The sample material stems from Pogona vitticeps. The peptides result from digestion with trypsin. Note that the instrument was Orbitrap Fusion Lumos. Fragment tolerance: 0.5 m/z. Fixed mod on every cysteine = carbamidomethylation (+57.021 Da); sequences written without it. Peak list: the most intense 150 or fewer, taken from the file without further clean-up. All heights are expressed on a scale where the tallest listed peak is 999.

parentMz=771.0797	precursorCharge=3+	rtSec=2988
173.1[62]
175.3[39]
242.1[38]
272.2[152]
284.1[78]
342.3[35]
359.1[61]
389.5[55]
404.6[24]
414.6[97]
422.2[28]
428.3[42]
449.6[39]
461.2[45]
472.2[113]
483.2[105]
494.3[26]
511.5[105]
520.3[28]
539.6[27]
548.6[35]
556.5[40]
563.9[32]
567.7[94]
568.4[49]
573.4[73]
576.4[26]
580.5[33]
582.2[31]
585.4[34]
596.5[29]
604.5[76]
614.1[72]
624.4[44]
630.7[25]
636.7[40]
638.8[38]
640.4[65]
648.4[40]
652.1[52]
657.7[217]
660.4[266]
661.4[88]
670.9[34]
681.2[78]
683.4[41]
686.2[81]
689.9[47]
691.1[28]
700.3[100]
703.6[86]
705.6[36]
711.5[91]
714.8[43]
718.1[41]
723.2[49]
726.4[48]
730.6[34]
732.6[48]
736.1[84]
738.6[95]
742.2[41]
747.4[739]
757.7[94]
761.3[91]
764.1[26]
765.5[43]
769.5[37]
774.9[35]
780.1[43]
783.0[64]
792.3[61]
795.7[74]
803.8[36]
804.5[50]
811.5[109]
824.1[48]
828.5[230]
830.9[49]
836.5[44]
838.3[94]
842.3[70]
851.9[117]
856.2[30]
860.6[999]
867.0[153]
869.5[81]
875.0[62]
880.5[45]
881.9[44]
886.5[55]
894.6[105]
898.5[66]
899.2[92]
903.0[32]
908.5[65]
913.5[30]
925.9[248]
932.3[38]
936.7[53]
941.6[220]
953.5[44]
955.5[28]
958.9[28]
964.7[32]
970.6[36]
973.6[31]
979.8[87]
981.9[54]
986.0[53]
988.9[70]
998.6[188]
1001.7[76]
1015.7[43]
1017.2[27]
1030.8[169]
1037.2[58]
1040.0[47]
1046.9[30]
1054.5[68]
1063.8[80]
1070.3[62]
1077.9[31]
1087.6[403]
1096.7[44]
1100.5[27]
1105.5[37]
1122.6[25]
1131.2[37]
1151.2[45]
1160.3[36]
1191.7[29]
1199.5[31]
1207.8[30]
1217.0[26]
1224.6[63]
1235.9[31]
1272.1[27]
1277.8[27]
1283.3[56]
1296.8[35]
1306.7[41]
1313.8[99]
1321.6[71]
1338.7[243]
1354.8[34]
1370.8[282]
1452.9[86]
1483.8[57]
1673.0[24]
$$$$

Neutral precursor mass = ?
Mass (neutral) 2310.217 Da, computed as (m/z − 1.00728) × 3.

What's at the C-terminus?
Arginine, symbol R.

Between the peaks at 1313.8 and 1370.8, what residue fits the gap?
The two peaks differ by 57.0; this matches glycine (G), residue mass 57.0.

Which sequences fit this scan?
IKQESNQIGPEGGILSSTTVPR, 99%

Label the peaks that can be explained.
272.2 (y2 +PR); 472.2 (y4 +TV); 573.4 (y5 +T); 660.4 (y6 +S); 747.4 (y7 +S); 860.6 (y8 +L); 973.6 (y9 +I); 1087.6 (y11 +GG); 1313.8 (y13 +PE); 657.7 (y13 2+); 1370.8 (y14 +G); 686.2 (y14 2+); 1483.8 (y15 +I); 700.3 (b6); 828.5 (b7 +Q); 414.6 (b7 2+); 941.6 (b8 +I); 998.6 (b9 +G); 1224.6 (b11 +PE); 1338.7 (b13 +GG); 726.4 (b14 2+ +I); 683.4 (b6-NH3); 811.5 (b7-NH3); 661.4 (y6 M+1)

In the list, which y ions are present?
y2, y4, y5, y6, y7, y8, y9, y11, y13, y14 and y15.

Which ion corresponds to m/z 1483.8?
Assignment for m/z 1483.8: y15, i.e. the last 15 residues (IGPEGGILSSTTVPR), charge 1+.